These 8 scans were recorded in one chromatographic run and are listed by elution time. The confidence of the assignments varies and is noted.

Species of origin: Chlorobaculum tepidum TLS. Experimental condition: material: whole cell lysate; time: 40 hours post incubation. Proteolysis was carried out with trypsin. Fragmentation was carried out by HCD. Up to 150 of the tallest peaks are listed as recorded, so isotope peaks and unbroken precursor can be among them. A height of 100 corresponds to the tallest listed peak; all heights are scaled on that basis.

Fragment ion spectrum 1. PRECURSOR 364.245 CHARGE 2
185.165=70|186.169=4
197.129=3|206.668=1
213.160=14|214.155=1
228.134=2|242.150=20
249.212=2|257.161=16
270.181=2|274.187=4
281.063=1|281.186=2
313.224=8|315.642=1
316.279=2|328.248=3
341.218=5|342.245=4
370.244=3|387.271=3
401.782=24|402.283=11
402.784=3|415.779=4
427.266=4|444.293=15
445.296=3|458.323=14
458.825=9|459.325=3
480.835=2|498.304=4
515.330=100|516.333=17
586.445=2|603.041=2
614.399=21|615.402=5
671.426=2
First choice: LVAGLVR
Confidence in the match: confident, 99%
Could also be: none in contention
Peaks accounted for: 274.187 y2; 387.271 y3; 444.293 y4; 515.330 y5; 614.399 y6; 213.160 b2; 341.218 b4; 257.161 y2-NH3; 370.244 y3-NH3; 427.266 y4-NH3; 498.304 y5-NH3; 185.165 a2; 313.224 a4; 228.134 int(VAG); 242.150 int(AGL); 270.181 int(GLV); 186.169 a2 iso1; 445.296 y4 iso1; 516.333 y5 iso1; 615.402 y6 iso1

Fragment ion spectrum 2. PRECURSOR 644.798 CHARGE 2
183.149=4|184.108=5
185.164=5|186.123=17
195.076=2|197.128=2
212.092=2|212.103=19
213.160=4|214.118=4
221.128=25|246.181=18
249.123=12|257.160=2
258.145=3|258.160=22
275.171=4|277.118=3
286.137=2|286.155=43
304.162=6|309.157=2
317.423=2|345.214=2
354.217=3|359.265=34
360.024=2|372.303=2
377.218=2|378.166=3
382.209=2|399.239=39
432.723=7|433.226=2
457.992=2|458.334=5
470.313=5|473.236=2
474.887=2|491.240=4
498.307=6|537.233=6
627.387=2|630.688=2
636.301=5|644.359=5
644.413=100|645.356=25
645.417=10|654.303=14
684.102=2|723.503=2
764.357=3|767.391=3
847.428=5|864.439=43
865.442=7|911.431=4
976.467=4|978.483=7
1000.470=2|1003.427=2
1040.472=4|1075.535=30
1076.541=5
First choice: TFEFQVM(+15.99)DQK
Confidence in the match: fairly confident, 90%
Could also be: none in contention
Peaks accounted for: 275.171 y2; 537.233 y4; 636.301 y5; 764.357 y6; 911.431 y7; 1040.472 y8; 249.123 b2; 378.166 b3; 257.160 y2-H2O; 258.145 y2-NH3; 473.236 y4-CH4SO; 847.428 y7-CH4SO; 976.467 y8-CH4SO; 221.128 a2
Looks chimeric with: NVPNPIYMQGR, charge 2, m/z 644.83; its peaks: 214.118 b2; 491.240 y4; 654.303 y5; 767.391 y6; 864.439 y7; 978.483 y8; 1075.535 y9

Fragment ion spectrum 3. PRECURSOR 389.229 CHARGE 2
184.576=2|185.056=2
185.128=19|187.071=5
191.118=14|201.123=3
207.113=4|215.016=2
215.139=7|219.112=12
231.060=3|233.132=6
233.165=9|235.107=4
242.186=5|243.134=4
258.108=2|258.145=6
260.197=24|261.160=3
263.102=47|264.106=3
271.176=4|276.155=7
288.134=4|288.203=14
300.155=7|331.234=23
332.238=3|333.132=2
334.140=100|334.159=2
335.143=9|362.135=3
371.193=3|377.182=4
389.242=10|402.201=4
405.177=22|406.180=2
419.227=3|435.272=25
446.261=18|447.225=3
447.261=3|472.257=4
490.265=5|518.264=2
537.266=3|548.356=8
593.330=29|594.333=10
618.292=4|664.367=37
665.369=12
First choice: LAFDALK
Confidence in the match: confident, 98%
Could also be: none in contention
Peaks accounted for: 260.197 y2; 331.234 y3; 446.261 y4; 593.330 y5; 664.367 y6; 185.128 b2; 447.225 b4; 518.264 b5; 242.186 y2-H2O; 419.227 a4; 490.265 a5; 300.155 int(DAL); 334.140 int(AFD); 405.177 int(AFDA); 332.238 y3 iso1; 335.143 int(AFD) iso1; 406.180 int(AFDA) iso1; 447.261 y4 iso1; 594.333 y5 iso1; 665.369 y6 iso1

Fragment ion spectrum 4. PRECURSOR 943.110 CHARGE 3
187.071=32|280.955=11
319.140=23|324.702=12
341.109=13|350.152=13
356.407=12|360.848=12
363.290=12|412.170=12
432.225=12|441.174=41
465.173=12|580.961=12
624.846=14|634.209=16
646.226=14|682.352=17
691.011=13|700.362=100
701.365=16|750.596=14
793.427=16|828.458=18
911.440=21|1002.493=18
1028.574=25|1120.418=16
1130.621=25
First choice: GEIGNFMAWYDYNHTTVKPGGNDIK
Confidence in the match: tentative, 60%
Could also be: none in contention
Peaks accounted for: 700.362 y7; 828.458 y8; 1028.574 y10; 911.440 y16(2+); 187.071 b2; 682.352 y7-H2O; 319.140 int(GNF); 350.152 int(WY); 432.225 int(IGNF); 441.174 int(PGGND); 465.173 int(WYD); 701.365 y7 iso1

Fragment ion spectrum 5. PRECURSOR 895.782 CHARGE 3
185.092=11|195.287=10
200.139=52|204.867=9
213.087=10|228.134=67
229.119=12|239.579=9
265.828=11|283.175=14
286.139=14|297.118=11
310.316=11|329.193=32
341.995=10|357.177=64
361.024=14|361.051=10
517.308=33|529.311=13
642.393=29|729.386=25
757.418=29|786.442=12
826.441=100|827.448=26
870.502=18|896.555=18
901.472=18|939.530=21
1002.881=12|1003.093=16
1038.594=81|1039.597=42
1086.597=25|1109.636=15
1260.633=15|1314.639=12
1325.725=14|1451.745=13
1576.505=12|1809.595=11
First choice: VADAESLFAQNAETEAPALDLSLPGR
Confidence in the match: fairly confident, 90%
Could also be: none in contention
Peaks accounted for: 329.193 y3; 529.311 y5; 642.393 y6; 757.418 y7; 870.502 y8; 1038.594 y10; 1109.636 y11; 286.139 b3; 357.177 b4; 1451.745 y14-NH3; 1039.597 y10 iso1
Looks chimeric with: NIELPEPGKYGVGM(+15.99)VFLPPDLTQR, charge 3, m/z 896.13; its peaks: 228.134 b2; 517.308 y4; 729.386 y6; 826.441 y7; 939.530 y8; 1086.597 y9

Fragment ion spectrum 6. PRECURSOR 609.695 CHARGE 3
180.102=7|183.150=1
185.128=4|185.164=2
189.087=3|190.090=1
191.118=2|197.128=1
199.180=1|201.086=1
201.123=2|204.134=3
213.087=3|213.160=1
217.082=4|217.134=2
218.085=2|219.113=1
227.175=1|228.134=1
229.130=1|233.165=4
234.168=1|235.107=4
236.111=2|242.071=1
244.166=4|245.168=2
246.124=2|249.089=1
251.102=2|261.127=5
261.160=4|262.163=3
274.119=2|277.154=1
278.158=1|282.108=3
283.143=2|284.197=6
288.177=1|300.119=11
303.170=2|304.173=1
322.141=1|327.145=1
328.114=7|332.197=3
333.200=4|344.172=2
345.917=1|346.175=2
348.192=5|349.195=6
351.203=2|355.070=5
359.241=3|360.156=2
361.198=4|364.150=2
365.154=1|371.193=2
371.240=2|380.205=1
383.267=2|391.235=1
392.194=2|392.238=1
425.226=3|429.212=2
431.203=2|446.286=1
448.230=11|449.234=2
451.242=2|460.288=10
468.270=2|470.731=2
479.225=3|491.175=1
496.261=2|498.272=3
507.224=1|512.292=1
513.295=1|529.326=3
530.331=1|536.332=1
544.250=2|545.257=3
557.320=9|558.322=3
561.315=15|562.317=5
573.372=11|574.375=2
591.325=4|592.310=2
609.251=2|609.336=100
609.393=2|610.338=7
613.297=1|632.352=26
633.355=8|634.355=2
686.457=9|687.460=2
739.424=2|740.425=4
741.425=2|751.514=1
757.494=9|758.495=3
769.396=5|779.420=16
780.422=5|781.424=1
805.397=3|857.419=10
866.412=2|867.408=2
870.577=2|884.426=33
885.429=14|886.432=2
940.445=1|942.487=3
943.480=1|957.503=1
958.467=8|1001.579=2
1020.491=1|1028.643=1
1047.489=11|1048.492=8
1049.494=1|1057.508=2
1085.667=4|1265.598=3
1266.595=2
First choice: AVIVGNSTGGTLALLTALR
Confidence in the match: fairly confident, 90%
Could also be: none in contention
Peaks accounted for: 359.241 y3; 460.288 y4; 573.372 y5; 686.457 y6; 757.494 y7; 870.577 y8; 1028.643 y10; 1085.667 y11; 284.197 b3; 383.267 b4; 957.503 b11; 574.375 y5 iso1; 687.460 y6 iso1; 758.495 y7 iso1
Looks chimeric with: RLTWPDDYFAISWR, charge 3, m/z 609.31; its peaks: 361.198 y2; 371.240 b3; 448.230 y3; 557.320 b4; 561.315 y4; 632.352 y5; 769.396 b6; 779.420 y6; 884.426 b7; 942.487 y7; 1047.489 b8; 1057.508 y8; 1265.598 b10

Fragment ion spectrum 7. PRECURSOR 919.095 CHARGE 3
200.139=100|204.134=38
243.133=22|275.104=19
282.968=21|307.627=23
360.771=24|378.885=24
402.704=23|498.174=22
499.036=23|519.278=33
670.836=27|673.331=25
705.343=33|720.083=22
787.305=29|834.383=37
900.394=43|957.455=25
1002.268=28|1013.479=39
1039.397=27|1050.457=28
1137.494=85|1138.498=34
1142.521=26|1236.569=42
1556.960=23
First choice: NLDAEDEIIEYTLVSSEEADSDLGK
Confidence in the match: fairly confident, 90%
Could also be: none in contention
Peaks accounted for: 204.134 y2; 519.278 y5; 705.343 y7; 834.383 y8; 1050.457 y10; 1137.494 y11; 1236.569 y12; 787.305 b7; 900.394 b8; 1013.479 b9; 1142.521 b10; 200.139 a2; 243.133 int(EI); 1138.498 y11 iso1

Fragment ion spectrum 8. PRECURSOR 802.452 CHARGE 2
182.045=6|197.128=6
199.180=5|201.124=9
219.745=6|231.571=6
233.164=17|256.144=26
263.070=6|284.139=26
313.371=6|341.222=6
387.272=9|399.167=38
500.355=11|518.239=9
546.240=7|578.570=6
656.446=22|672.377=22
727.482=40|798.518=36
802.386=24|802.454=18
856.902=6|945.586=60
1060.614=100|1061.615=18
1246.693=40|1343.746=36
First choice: LFPWDFAAGVLLVR
Confidence in the match: confident, 99%
Could also be: none in contention
Peaks accounted for: 387.272 y3; 500.355 y4; 656.446 y6; 727.482 y7; 798.518 y8; 945.586 y9; 1060.614 y10; 1246.693 y11; 1343.746 y12; 672.377 y12(2+); 233.164 a2; 802.454 precursor(2+); 256.144 int(PW-CO); 284.139 int(PW); 399.167 int(PWD); 1061.615 y10 iso1